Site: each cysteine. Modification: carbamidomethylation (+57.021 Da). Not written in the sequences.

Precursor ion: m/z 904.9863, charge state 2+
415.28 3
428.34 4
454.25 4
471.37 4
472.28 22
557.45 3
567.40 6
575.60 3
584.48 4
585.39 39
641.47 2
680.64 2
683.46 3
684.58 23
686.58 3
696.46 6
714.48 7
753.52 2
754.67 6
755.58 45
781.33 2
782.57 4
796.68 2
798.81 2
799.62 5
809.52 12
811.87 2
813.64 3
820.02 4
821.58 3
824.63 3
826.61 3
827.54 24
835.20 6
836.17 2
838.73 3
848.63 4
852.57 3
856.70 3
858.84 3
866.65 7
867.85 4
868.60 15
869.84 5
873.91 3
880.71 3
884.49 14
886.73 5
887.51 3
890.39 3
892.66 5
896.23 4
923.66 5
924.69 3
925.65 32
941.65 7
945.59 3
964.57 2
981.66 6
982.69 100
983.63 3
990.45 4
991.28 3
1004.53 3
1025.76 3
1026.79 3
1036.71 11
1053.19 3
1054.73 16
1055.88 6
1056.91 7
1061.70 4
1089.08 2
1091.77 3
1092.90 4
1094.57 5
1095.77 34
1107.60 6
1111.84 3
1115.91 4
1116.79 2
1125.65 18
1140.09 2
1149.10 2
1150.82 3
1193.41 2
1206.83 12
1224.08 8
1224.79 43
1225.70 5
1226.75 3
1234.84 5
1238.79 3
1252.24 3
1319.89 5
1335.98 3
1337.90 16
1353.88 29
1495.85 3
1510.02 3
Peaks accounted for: 415.28 y3; 472.28 y4; 684.58 y6; 755.58 y7; 868.60 y8; 925.65 y9; 982.69 y10; 1095.77 y11; 1224.79 y12; 1353.88 y13; 1510.02 y15; 714.48 b7; 827.54 b8; 884.49 b9; 941.65 b10; 1054.73 b11; 1125.65 b12; 1337.90 b14; 1495.85 b16; 696.46 b7-H2O; 809.52 b8-H2O; 866.65 b9-H2O; 923.66 b10-H2O; 1036.71 b11-H2O; 1107.60 b12-H2O; 1319.89 b14-H2O; 428.34 a5; 557.45 a6; 799.62 a8; 585.39 b6 or y5; 1206.83 y12-H2O or b13-H2O; 924.69 b10-H2O isotope; 983.63 y10 isotope; 1055.88 b11 isotope; 1225.70 y12 isotope
Candidate sequences:
* LGEGVEELGGLAVIGTER[Label:13C(6)15N(4)] 0.99
Mods: a heavy SILAC label on R18 | Precursor error: +1.4 ppm | Source protein: Protein translocase subunit SecA 1 (secA1, A6QF62) | Residues: 501-518 | Species: Staphylococcus aureus | Precursor neutral mass: 1807.958 Da | Order not fixed by the main ion series: L1-E3, G4-V5, V13-I14, E17-R18

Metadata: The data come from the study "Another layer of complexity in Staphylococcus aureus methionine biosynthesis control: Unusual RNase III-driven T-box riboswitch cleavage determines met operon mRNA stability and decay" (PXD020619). The origin of the sample is Staphylococcus aureus subsp. aureus str. Newman. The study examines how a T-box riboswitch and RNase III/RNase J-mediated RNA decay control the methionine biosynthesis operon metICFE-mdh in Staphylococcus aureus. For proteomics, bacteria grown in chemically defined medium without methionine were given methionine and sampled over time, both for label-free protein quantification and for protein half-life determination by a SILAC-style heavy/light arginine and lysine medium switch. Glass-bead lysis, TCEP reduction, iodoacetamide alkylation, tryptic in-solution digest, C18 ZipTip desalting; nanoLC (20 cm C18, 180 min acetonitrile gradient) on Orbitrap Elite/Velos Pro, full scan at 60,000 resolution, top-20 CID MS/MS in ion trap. Proteolytic enzyme: trypsin. Ions fragmented via CID. MS2 resolution: low (0.5 m/z tolerance).